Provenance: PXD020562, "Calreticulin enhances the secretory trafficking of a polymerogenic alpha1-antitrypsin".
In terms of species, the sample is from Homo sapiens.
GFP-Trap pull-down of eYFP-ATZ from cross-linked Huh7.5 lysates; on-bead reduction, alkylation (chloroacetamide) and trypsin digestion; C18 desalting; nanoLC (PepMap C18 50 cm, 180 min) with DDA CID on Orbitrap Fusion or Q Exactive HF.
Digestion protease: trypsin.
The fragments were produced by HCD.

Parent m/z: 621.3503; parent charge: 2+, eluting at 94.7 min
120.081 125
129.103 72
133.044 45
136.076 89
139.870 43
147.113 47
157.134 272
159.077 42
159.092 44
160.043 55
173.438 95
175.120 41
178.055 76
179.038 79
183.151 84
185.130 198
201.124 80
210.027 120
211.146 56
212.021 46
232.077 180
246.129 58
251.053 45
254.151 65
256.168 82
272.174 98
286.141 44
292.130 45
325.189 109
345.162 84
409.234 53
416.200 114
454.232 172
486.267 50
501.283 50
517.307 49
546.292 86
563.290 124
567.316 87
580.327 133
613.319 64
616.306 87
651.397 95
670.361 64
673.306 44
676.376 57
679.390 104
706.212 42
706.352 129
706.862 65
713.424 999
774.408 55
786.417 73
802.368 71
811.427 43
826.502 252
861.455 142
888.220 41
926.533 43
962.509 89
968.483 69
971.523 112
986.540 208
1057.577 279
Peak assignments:
129.103,y1-H2O
133.044,imm(C(cam))
147.113,y1
157.134,a2
185.130,b2
256.168,b3
325.189,int PVQ
345.162,int LAC[Carbamidomethyl]
416.200,b4
454.232,int PVQE
517.307,y4
567.316,int PVQEL
713.424,y6
826.502,y7
986.540,y8
1057.577,y9
Interpretation: ALAC[Carbamidomethyl]IPVQELK (prob. 99%)
Modified residues: carbamidomethylation on C4 | Molecular formula: C55H96N14O16S | Precursor mass error: +0.9 ppm | Cleavages seen: 6 of 10 | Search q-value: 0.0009 | Order taken from the database: A1-L2, P6-V7, Q8-L10